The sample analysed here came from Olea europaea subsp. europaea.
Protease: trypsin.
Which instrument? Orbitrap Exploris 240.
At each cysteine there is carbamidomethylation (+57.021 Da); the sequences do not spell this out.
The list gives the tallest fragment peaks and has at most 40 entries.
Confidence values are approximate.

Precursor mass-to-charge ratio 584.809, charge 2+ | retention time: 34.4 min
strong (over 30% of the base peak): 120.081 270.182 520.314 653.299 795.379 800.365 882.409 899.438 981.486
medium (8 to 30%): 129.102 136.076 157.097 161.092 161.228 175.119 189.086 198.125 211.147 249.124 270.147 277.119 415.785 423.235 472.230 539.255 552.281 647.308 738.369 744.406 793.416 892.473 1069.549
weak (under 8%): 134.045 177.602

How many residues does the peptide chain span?
A total of 11 residues.

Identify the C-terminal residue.
It is arginine (R).

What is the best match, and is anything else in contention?
VGLVFNSYGGR
Est. probability: 0.99

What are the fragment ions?
120.081 imm F, 129.102 a2, 136.076 imm Y, 157.097 b2, 175.119 y1, 270.182 b3, 539.255 y5, 653.299 y6, 800.365 y7, 882.409 y8-NH3, 899.438 y8, 1069.549 y10

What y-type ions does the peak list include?
y1, y5, y6, y7, y8 and y10.

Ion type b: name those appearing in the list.
b2 and b3.